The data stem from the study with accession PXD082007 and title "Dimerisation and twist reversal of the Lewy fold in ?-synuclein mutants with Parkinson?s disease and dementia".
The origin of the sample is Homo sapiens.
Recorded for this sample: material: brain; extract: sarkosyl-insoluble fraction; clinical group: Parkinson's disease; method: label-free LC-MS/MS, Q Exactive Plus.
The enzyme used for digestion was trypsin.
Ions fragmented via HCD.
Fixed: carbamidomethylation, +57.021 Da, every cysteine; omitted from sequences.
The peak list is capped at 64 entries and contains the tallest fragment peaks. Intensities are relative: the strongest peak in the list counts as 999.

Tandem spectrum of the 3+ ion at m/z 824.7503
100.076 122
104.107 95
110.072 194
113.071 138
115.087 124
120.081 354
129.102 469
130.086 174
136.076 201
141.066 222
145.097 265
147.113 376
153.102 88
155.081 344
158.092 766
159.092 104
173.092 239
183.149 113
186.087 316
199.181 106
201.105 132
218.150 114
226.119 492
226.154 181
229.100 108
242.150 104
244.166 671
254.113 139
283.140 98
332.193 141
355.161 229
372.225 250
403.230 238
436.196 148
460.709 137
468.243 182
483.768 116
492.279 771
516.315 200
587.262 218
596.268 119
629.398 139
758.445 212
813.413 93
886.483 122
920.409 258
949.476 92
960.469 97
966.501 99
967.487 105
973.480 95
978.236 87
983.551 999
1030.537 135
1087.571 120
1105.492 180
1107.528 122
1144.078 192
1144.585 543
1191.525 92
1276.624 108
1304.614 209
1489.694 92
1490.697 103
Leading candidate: NAPMFQRMEPSSLPQEIIANAK [high, 99%]
PTMs: none; Calculated monoisotopic mass: 2471.2301 Da; Error: -0.4 ppm; Intensity explained: 52%; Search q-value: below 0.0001
Assignments: y9+ at 983.551, y9++ at 492.279, a2+ at 158.092, internal PQ at 226.119, y1-H2O+ at 129.102, y1+ at 147.113, immonium F at 120.081, b2+ at 186.087, y4+ at 403.230, internal PQE at 355.161, y7+ at 758.445, y5+ at 516.315, y20++ at 1144.078, internal LPQE at 468.243, b9+ at 1105.492, y1-NH3+ at 130.086, y3+ at 332.193, y6+ at 629.398, internal PM-CO at 201.105, y9-NH3++ at 483.768, y2+ at 218.150, internal PM at 229.100, b13+ isotope at 1490.697, b3+ at 283.140, b13+ at 1489.694